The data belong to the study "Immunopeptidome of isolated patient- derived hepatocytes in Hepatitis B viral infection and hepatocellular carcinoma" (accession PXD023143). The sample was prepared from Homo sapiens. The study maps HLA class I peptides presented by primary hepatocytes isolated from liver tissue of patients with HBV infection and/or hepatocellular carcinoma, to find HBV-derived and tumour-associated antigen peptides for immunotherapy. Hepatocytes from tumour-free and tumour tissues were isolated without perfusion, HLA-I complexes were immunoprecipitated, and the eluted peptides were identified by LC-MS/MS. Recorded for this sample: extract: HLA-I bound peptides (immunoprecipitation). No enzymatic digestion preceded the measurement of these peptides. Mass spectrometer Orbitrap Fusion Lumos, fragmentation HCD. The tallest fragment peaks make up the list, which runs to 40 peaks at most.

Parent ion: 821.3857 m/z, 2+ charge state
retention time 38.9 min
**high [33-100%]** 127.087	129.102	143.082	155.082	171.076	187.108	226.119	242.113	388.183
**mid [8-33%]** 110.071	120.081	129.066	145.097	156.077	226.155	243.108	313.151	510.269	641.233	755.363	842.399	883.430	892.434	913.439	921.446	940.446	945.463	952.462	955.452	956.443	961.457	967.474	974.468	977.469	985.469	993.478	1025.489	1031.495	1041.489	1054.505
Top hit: KDSEEDVVETPAVSH, probability 60%
Measured neutral mass: 1640.757 Da
Peak assignments:
110.07: Imm-H
156.08: y1
226.12: b2-18
243.11: y2
313.15: b3-18
510.27: y5